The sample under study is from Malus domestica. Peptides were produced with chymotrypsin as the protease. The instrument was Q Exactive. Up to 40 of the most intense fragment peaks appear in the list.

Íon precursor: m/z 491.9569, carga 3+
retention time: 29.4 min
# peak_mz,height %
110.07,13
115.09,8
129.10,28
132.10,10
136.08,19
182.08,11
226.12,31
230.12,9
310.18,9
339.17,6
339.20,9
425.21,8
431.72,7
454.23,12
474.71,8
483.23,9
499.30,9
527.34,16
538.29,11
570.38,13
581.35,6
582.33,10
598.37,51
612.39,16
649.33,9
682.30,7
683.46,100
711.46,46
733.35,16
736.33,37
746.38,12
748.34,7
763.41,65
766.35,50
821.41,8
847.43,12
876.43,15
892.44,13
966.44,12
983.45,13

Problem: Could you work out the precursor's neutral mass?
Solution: 1472.849 Da [(m/z − 1.00728) × 3].

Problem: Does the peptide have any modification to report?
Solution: Negative.

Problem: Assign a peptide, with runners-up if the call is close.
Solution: KRIEAIPQIDKY (confidence 99%)

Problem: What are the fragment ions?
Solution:
m/z 136.08: Y immonium
m/z 182.08: y1
m/z 310.18: y2
m/z 339.20: internal IPQ
m/z 425.21: y3
m/z 527.34: b4
m/z 538.29: y4
m/z 570.38: a5
m/z 581.35: b5-17
m/z 582.33: internal PQIDK
m/z 598.37: b5
m/z 683.46: a6
m/z 711.46: b6
m/z 746.38: y6-17
m/z 763.41: y6

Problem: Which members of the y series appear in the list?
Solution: y1, y2, y3, y4 and y6.

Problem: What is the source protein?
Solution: Glutathione S-transferase class-mu 26 kDa isozyme (P08515, Schistosoma japonicum), residues 181 to 192.